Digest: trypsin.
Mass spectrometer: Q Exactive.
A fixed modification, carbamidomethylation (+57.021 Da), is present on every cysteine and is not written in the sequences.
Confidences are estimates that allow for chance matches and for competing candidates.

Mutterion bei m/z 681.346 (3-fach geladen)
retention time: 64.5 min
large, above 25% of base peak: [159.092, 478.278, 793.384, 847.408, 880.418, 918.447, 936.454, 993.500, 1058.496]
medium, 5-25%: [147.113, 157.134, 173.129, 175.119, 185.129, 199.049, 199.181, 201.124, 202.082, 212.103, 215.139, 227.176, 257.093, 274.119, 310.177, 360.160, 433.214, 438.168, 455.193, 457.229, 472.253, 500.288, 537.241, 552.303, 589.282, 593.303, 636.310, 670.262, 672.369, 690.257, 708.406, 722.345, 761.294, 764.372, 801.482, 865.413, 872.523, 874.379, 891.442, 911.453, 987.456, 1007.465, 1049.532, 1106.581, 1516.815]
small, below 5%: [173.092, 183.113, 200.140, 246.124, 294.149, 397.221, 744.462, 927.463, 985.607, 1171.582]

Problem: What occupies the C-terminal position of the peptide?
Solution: Residue: arginine (R).

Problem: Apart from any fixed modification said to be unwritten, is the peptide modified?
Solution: Yes, as follows: deamidation on N15.

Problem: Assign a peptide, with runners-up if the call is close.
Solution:
1. DIHNGVQTAIISAEN(+0.98)GVFR (prob. 0.99)

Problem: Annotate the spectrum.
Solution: 880.418 -> y8; 993.500 -> y9; 936.454 -> b9; 478.278 -> y4; 918.447 -> b9-H2O; 847.408 -> b8-H2O; 793.384 -> y7; 636.310 -> b6; 722.345 -> y6; 764.372 -> b7; 199.181 -> internal II-CO; 227.176 -> internal II; 593.303 -> y5; 1049.532 -> b10; 175.119 -> y1; 201.124 -> a2; 185.129 -> internal AI; 433.214 -> b8++; 157.134 -> internal AI-CO; 865.413 -> b8; 1106.581 -> y10; 537.241 -> b5; 173.092 -> internal TA

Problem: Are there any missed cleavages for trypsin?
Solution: No, none.

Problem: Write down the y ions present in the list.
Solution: y1, y4, y5, y6, y7, y8, y9 and y10.